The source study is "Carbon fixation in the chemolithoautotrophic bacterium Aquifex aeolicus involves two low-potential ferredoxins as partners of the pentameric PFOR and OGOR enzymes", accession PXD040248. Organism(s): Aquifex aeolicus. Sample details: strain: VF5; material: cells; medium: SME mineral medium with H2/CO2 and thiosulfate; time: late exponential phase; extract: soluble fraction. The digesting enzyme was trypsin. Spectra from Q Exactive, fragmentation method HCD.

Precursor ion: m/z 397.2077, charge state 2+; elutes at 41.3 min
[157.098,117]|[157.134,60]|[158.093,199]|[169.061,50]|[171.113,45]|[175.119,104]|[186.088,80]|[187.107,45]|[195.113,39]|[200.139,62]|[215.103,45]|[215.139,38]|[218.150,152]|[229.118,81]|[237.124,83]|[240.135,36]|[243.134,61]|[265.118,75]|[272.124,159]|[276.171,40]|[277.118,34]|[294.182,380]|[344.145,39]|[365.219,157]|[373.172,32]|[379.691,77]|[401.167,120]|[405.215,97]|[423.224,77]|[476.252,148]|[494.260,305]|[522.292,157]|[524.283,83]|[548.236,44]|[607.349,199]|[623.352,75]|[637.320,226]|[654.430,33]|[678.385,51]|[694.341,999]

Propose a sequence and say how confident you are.
VGDVEFK
Est. probability: 0.99

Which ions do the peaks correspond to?
y6 = 694.341, y2 = 294.182, y5 = 637.320, b3 = 272.124, y4 = 522.292, int. GDVE = 401.167, b2 = 157.098, y3-H2O = 405.215, int. VE = 229.118, y3 = 423.224, int. DV-CO = 187.107, int. DV = 215.103, y2-H2O = 276.171, int. DVE = 344.145, int. EF = 277.118
Probable second peptide in the scan: NAIEFAK (2+), giving b2 = 186.088, y2 = 218.150, y3 = 365.219, y4 = 494.260, y5 = 607.349, y6 = 678.385